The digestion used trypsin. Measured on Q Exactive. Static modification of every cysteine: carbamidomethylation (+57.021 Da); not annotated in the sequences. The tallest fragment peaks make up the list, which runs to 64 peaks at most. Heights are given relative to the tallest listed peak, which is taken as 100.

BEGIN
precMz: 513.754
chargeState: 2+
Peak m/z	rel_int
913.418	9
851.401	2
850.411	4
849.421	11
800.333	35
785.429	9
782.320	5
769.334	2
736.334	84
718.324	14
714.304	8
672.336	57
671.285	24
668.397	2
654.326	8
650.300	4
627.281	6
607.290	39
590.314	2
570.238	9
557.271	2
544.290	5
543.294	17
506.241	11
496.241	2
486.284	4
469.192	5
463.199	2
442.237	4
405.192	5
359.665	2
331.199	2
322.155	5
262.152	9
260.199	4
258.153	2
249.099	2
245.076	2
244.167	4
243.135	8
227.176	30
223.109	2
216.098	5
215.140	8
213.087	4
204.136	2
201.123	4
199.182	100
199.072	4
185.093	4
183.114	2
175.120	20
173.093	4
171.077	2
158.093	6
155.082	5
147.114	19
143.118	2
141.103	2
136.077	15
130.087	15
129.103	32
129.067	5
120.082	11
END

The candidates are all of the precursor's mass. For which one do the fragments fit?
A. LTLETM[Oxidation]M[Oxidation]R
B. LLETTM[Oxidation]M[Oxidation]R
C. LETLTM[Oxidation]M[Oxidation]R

LLETTM[Oxidation]M[Oxidation]R, labeled B.

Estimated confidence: secure
Peak identities: 199.182 a(2) | 736.334 y(6)-CH4SO | 607.290 y(5)-CH4SO | 800.333 y(6) | 227.176 b(2) | 671.285 y(5) | 175.120 y(1) | 506.241 y(4)-CH4SO | 849.421 y(7)-CH4SO | 570.238 y(4) | 913.418 y(7) | 158.093 y(1)-NH3 | 782.320 y(6)-H2O | 405.192 y(3)-CH4SO | 469.192 y(3) | 322.155 y(2)